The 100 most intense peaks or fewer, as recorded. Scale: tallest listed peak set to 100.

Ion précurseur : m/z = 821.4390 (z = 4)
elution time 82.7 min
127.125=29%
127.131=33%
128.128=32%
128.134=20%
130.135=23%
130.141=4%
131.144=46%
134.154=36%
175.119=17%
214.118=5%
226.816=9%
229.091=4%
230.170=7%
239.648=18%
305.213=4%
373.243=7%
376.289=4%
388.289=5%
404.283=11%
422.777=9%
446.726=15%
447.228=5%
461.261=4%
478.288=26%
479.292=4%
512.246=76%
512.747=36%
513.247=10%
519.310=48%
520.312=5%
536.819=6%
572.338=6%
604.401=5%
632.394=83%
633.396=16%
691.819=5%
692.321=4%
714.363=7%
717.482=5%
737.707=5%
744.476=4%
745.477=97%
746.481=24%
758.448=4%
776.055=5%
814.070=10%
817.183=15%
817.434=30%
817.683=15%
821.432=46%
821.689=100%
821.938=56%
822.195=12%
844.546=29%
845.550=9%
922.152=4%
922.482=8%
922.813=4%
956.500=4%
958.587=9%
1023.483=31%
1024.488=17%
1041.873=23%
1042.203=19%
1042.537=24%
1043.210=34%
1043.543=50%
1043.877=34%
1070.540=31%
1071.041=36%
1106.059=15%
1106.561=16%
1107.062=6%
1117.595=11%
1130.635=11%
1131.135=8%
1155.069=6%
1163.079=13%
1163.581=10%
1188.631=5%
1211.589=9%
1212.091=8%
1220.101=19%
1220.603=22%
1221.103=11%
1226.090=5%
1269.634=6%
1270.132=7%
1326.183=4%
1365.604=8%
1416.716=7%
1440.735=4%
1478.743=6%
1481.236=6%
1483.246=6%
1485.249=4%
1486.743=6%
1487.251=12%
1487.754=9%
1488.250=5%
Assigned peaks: reporter ion at 127.13, reporter ion at 127.13, reporter ion at 128.13, reporter ion at 128.13, reporter ion at 130.14, reporter ion at 130.14, reporter ion at 131.14, reporter ion at 134.15, y1 at 175.12, int. VN at 214.12, int. NN at 229.09, y3++ at 239.65, intact tag at 305.21, a1 at 376.29, b1 at 404.28, y7++ at 446.73, y7++ 13C at 447.23, y3-NH3 at 461.26, y3 at 478.29, y3 13C at 479.29, y8++ at 512.25, y8++ 13C at 512.75, y8++ 13C2 at 513.25, b2 at 519.31, b2 13C at 520.31, a3 at 604.40, b3 at 632.39, b3 13C at 633.40, y11++ at 691.82, y11++ 13C at 692.32, a4 at 717.48, y18+++ at 737.71, b4 at 745.48, b4 13C at 746.48, prec-NH3++++ at 817.18, prec-NH3++++ 13C at 817.43, prec-NH3++++ 13C2 at 817.68, b5 at 844.55, b5 13C at 845.55, y23+++ at 922.15, y23+++ 13C at 922.48, y23+++ 13C2 at 922.81, y13++ at 956.50, b6 at 958.59, y8 at 1023.48, y8 13C at 1024.49, y17++ at 1070.54, y17++ 13C at 1071.04, y18++ at 1106.06, y18++ 13C at 1106.56, y18++ 13C2 at 1107.06, b17++ at 1130.64, b17++ 13C at 1131.14, y19++ at 1163.08, y19++ 13C at 1163.58, y20-NH3++ at 1211.59, y20-NH3++ 13C at 1212.09, y20++ at 1220.10, y20++ 13C at 1220.60, y20++ 13C2 at 1221.10, y21++ at 1269.63, y21++ 13C at 1270.13, y22++ at 1326.18, y11-NH3 at 1365.60
Ranking:
- (tmtpro)-VDILVNNAGGGGPK(tmtpro)PFDMPMADFRR [99%]
Bond coverage: 14 of 24; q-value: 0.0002; Order not shown by the fragments: P13-K14, P15-D17, P19-D22, F23-R24

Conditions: The proteins had been digested by trypsin. The data come from Orbitrap Fusion Lumos.